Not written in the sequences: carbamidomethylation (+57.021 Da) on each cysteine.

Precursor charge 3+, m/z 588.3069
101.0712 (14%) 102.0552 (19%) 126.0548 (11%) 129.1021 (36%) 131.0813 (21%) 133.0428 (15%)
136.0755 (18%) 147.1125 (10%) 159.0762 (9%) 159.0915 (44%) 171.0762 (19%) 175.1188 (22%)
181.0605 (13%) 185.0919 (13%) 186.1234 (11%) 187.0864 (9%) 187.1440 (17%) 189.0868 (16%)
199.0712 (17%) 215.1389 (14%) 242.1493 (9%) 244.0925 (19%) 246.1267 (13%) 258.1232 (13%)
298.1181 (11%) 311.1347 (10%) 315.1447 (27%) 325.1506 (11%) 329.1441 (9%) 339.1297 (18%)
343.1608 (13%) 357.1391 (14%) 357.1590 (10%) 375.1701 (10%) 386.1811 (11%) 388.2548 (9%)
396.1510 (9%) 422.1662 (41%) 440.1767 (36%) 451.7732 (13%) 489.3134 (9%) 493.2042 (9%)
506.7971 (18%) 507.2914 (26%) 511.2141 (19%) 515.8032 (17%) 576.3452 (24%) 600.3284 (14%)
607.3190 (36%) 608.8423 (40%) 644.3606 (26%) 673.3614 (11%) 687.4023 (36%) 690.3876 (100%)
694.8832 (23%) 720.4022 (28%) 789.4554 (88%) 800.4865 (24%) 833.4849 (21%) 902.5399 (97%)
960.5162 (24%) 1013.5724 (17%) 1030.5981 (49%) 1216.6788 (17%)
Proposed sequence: ESGTTAWQLVNSSVKR
Confidence in the match: confident, 99%
Formula: C75H123N23O26 | Calculated mass: 1761.9010 Da | Precursor error: -1.2 ppm | Share of listed intensity explained: 58% | Cleavages seen: 10 of 15 | From protein: Titin (TTN, Q8WZ42) | Precursor neutral mass: 1761.899 Da
Fragment ions: {"690.3876": "y6", "902.5399": "y8", "789.4554": "y7", "1030.5981": "y9", "159.0915": "imm W", "608.8423": "y10++", "315.1447": "internal WQ", "644.3606": "y11++", "507.2914": "y9-NH3++", "576.3452": "y5", "694.8832": "y12++", "175.1188": "y1", "131.0813": "internal GT-CO", "102.0552": "a1", "506.7971": "y9-H2O++", "515.8032": "y9++", "199.0712": "b2-H2O", "1013.5724": "y9-NH3", "1216.6788": "y10", "189.0868": "a2", "101.0712": "imm Q", "357.1391": "b4-H2O", "600.3284": "y10-NH3++", "451.7732": "y8++", "258.1232": "internal AW", "673.3614": "y6-NH3", "386.1811": "internal AWQ", "489.3134": "y4", "242.1493": "internal QL", "159.0762": "internal GT"}

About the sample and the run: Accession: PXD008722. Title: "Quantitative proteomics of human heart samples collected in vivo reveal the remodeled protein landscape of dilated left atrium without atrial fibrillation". The sample comes from Homo sapiens. The sample: material: right atrium biopsy; clinical group: mitral valve regurgitation; fraction: 3. The proteins were cleaved with trypsin. The measurements used Q Exactive as the mass spectrometer and HCD for fragmentation.